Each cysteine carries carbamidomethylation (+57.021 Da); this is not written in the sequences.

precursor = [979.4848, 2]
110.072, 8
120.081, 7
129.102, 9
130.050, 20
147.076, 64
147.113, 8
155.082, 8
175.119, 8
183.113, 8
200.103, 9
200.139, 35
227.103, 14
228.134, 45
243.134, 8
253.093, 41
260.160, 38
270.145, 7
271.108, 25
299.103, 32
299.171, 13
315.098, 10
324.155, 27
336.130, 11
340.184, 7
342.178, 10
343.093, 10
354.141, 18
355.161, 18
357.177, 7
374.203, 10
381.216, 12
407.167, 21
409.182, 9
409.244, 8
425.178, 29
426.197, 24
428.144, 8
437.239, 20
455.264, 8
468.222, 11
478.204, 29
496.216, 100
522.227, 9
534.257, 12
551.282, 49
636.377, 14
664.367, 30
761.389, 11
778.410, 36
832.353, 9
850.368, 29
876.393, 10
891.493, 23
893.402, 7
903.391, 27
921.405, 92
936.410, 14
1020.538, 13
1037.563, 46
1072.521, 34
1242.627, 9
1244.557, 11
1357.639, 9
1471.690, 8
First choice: DHTAAPEQAPPELNINLQ
Posterior probability: 0.99
Formula: C84H132N24O30
Calculated monoisotopic mass: 1956.9541 Da
Matched intensity: 73%
Bond coverage: 12 of 17
Neutral mass: 1956.955 Da
Peptide ends: one end was not made by the enzyme
Peak assignments: y1 = 147.08 | y2 = 260.16 | y3 = 374.20 | y9 = 1037.56 | b2 = 253.09 | b3 = 354.14 | b4 = 425.18 | b5 = 496.22 | b8 = 850.37 | b9 = 921.41 | b12 = 1244.56 | b13 = 1357.64 | b14 = 1471.69 | y1-NH3 = 130.05 | y2-NH3 = 243.13 | y3-NH3 = 357.18 | y9-NH3 = 1020.54 | b3-H2O = 336.13 | b4-H2O = 407.17 | b5-H2O = 478.20 | b8-H2O = 832.35 | b9-H2O = 903.39 | a5 = 468.22 | internal QA = 200.10 | internal LN-CO = 200.14 | internal PE = 227.10 | internal LN = 228.13 | internal PPE = 324.16 | internal PEL = 340.18 | internal NIN = 342.18 | internal PEQ = 355.16 | internal APEQ = 426.20 | internal PPEL = 437.24 | internal LNIN = 455.26 | internal PPELN = 551.28 | internal PPELNI = 664.37 | immonium H = 110.07

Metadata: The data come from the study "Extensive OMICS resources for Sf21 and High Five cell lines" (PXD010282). Organisms in this study: Spodoptera frugiperda and Trichoplusia ni. Sample conditions: strain: Sf21; material: cells; extract: tryptic peptides, high pH reversed-phase prefractionated; method: MaxQuant Andromeda peak list, HCD FTMS. The enzyme used for digestion was trypsin. Multiply charged fragments may be listed at their singly charged m/z, since the data were charge-deconvoluted.